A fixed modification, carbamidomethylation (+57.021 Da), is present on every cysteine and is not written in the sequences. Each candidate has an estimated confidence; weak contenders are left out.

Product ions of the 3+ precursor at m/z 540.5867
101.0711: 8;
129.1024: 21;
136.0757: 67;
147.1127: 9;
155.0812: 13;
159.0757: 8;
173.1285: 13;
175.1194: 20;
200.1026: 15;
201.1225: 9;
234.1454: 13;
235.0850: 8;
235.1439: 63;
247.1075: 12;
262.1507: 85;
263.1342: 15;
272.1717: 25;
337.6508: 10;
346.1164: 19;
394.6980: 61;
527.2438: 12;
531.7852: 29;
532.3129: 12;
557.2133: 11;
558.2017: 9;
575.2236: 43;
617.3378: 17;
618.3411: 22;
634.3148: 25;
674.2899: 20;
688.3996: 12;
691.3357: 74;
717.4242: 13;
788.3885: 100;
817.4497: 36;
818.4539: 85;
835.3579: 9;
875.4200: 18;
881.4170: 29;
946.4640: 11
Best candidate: CGQSAAVASPGGSIDSR
Certainty: very high, 99%
Alternative assignments: -
Chemical formula: C63H106N22O26S | Monoisotopic mass: 1618.7369 Da | Precursor error: +0.8 ppm | Backbone bonds with an ion: 9 of 16 | From protein: Filamin-A (Flna, Q8BTM8) | Species: Mus musculus | Order not fixed by the main ion series: C1-Q3, S4-A6, G12-D15
Ion assignments:
  101.0711 imm Q
  155.0812 internal-PG
  159.0757 internal-SA
  173.1285 internal-SI-CO
  175.1194 y1
  201.1225 internal-SI
  262.1507 y2
  346.1164 b3
  394.6980 y8(2+)
  527.2438 internal-PGGSID
  557.2133 b6-H2O
  558.2017 b6-NH3
  575.2236 b6
  634.3148 y6
  674.2899 b7
  691.3357 y7
  788.3885 y8
  875.4200 y9
  946.4640 y10

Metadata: The sample material stems from Mus musculus. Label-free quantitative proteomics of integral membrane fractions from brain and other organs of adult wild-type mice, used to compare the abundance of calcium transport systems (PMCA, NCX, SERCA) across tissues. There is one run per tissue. Sample details: genotype: wild type; material: bladder; extract: integral membrane fraction (carbonate-extracted); time: adult. Proteolytic enzyme: trypsin.